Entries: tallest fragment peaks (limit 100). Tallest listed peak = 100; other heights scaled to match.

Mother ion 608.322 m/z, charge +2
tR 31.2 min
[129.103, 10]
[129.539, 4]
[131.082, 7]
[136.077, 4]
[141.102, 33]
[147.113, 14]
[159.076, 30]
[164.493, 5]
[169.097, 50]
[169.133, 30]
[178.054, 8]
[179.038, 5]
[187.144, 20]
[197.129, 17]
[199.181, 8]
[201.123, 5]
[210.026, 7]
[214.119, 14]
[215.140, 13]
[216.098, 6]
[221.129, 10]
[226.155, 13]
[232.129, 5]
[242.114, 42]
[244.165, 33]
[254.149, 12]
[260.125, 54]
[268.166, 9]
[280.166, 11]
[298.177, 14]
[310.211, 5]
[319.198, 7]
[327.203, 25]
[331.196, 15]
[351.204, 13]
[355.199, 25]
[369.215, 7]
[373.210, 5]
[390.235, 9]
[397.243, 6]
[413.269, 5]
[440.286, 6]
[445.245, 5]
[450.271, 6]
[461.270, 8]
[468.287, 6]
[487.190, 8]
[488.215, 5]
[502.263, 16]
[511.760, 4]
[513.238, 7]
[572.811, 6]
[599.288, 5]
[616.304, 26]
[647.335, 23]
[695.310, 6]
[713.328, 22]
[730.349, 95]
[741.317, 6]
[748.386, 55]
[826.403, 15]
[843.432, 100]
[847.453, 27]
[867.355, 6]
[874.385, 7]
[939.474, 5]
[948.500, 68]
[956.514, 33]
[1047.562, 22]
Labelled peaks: y1 +K = 147.113 | y2 +P = 244.165 | y3 +S = 331.196 | y4 +N = 445.245 | y5 +G = 502.263 | y6 +N = 616.304 | y7 +N = 730.349 | y8 +L = 843.432 | y9 +L = 956.514 | b2 +TG = 159.076 | b3 +T = 260.125 | b4 +L = 373.210 | y1-H2O = 129.103 | y2-H2O = 226.155 | y6-NH3 = 599.288 | y7-NH3 = 713.328 | y8-NH3 = 826.403 | b3-H2O = 242.114 | b4-H2O = 355.199 | b5-H2O = 468.287 | a2 = 131.082 | a3 = 232.129 | int TL-CO = 187.144 | int TL-H2O = 197.129 | int TL = 215.140
Ranked matches:
1. TGTLLNNGNSPK: almost certain
Mods: none; Theoretical neutral mass: 1214.6255 Da; Explained intensity: 52%; Bonds covered: 10 of 11; Termini: one end was not made by the enzyme; Residues the ladder does not order: T1-G2

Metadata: The digesting enzyme was trypsin. Spectra from Q Exactive, fragmentation method HCD.